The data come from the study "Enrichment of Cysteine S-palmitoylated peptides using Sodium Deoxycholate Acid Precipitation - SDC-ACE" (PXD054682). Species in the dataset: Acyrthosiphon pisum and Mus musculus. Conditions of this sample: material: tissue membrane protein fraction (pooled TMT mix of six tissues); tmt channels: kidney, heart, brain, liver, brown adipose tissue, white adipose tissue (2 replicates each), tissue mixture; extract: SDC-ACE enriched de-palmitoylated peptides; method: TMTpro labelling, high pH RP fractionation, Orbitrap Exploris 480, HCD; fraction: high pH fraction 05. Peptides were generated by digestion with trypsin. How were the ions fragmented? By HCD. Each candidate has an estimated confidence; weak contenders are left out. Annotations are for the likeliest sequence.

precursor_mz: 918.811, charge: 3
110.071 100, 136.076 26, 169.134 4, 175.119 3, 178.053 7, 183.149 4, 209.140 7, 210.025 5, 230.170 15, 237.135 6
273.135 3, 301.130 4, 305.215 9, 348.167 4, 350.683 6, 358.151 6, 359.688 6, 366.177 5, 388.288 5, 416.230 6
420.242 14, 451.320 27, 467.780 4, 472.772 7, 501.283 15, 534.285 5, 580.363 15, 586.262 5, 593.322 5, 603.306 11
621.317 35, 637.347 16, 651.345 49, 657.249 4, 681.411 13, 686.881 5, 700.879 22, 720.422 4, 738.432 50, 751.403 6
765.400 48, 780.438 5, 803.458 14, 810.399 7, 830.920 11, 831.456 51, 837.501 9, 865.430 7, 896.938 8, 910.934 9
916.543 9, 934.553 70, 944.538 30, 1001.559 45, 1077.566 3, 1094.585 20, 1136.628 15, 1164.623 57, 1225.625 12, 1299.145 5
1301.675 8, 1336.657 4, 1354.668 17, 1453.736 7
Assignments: [(451.32, "y1"), (580.36, "y2"), (681.41, "y3"), (738.43, "y4"), (837.50, "y5"), (934.55, "y6"), (467.78, "y6++"), (1094.59, "y7"), (1225.63, "y8"), (1354.67, "y9"), (1453.74, "y10"), (420.24, "b1"), (534.29, "b3"), (621.32, "b4"), (831.46, "b6"), (944.54, "b7"), (1001.56, "b8"), (1164.62, "b9"), (1301.68, "b10"), (651.35, "b10++"), (700.88, "b11++"), (765.40, "b12++"), (830.92, "b13++"), (910.93, "b14++"), (720.42, "y4-H2O"), (916.54, "y6-H2O"), (1077.57, "y7-NH3"), (1336.66, "y9-H2O"), (896.94, "y13-H2O++"), (603.31, "b4-H2O"), (593.32, "a4"), (803.46, "a6"), (1136.63, "a9"), (209.14, "HV-CO internal"), (237.14, "HV internal"), (273.14, "YH-CO internal"), (301.13, "YH internal"), (348.17, "HVE-H2O internal"), (358.15, "GYH internal"), (366.18, "HVE internal"), (110.07, "imm H"), (136.08, "imm Y"), (305.22, "cleaved tag")]
Peptide matches:
- [TMTpro]-N[Deamidated]GGSPIIGYHVEMC[Carbamidomethyl]PVGTEK[TMTpro] | secure
Matched intensity: 86%
Bond coverage: 17 of 19
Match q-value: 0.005